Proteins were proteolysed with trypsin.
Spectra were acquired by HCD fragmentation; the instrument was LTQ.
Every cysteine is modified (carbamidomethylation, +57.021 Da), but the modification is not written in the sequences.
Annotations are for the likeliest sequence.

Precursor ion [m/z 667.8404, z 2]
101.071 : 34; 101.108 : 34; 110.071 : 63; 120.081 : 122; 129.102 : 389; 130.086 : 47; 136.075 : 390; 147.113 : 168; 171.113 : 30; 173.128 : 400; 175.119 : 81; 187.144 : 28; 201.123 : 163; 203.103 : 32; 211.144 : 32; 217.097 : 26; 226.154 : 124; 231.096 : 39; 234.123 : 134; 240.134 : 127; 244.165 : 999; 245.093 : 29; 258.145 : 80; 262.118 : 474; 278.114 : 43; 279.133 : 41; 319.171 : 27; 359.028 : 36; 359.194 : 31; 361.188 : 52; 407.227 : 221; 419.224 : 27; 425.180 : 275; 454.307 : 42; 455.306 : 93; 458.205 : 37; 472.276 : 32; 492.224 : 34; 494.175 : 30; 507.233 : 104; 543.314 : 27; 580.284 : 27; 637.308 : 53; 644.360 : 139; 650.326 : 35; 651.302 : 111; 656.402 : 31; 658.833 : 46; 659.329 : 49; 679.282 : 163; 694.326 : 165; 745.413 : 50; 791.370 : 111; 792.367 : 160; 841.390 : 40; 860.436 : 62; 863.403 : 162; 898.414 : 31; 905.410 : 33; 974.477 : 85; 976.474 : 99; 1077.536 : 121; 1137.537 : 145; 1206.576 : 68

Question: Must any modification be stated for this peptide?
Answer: No.

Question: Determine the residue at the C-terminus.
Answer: Arginine [R].

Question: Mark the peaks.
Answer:
y1 +R	175.119
y4 +SNM	507.233
y6 +GD	679.282
y7 +L	792.367
y8 +A	863.403
y10 +TL	1077.536
y11 +E	1206.576
b2 +KE	258.145
b3 +T	359.194
b4 +L	472.276
b5 +A	543.314
b6 +L	656.402
b2-H2O	240.134
a1	101.108
parent-H2O++	658.833
parent-NH3++	659.329

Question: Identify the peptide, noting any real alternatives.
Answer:
  KETLALGDSNMR: confident, 99%
Apparently also in the isolation window: FNVANPTTGCQK, charge 2, m/z 668.82; its peaks: y1 147.113, b2 262.118, b3 361.188, y4 492.224, y7 791.370, y8 905.410